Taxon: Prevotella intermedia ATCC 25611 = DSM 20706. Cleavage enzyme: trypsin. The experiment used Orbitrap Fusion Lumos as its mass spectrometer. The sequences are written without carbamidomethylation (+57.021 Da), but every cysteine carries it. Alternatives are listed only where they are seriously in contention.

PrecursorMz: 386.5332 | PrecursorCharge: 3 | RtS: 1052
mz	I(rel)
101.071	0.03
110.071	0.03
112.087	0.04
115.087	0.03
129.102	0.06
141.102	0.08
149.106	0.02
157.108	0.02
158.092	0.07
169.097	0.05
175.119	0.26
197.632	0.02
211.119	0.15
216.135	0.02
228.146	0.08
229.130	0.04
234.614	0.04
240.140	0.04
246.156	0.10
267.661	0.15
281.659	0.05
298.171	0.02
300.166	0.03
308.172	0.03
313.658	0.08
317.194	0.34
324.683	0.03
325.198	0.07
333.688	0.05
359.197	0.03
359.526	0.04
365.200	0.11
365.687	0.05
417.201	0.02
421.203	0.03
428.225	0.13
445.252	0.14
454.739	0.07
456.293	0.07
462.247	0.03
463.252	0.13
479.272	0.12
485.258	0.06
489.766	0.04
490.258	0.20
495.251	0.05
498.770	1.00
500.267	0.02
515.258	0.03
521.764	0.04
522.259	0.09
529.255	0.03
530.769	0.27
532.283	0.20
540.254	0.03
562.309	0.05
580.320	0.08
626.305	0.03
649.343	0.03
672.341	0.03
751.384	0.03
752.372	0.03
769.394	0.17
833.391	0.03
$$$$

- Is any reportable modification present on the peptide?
  Yes. Reportable: oxidation on M6.

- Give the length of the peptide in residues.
  Length: 11 residues.

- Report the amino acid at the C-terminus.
  Arginine (R).

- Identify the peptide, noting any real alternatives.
  1) PARPGM(ox)SQAAR	98%

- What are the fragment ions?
  175.119 (y1 +R); 246.156 (y2 +A); 317.194 (y3 +A); 445.252 (y4 +Q); 532.283 (y5 +S); 833.391 (y8 +PGM(ox)); 417.201 (y8^2); 495.251 (y9^2 +R); 530.769 (y10^2 +A); 169.097 (b2 +PA); 325.198 (b3 +R); 479.272 (b5 +PG); 240.140 (b5^2); 626.305 (b6 +M(ox)); 313.658 (b6^2); 421.203 (b8^2 +SQ); 157.108 (y1-H2O); 158.092 (y1-NH3); 228.146 (y2-H2O); 229.130 (y2-NH3); 300.166 (y3-NH3); 428.225 (y4-NH3); 515.258 (y5-NH3); 672.341 (y7-CH4SO); 769.394 (y8-CH4SO); 463.252 (y9-CH4SO^2); 498.770 (y10-CH4SO^2); 521.764 (y10-H2O^2); 522.259 (y10-NH3^2); 308.172 (b3-NH3); 462.247 (b5-NH3); 562.309 (b6-CH4SO); 649.343 (b7-CH4SO); 141.102 (a2); 365.200 (precursor-CH4SO^3); 101.071 (immonium Q); 112.087 (immonium R-NH3)

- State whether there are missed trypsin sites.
  None were missed.

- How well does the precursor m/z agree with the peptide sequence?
  Theory gives m/z 386.5330; the error is then +0.6 ppm.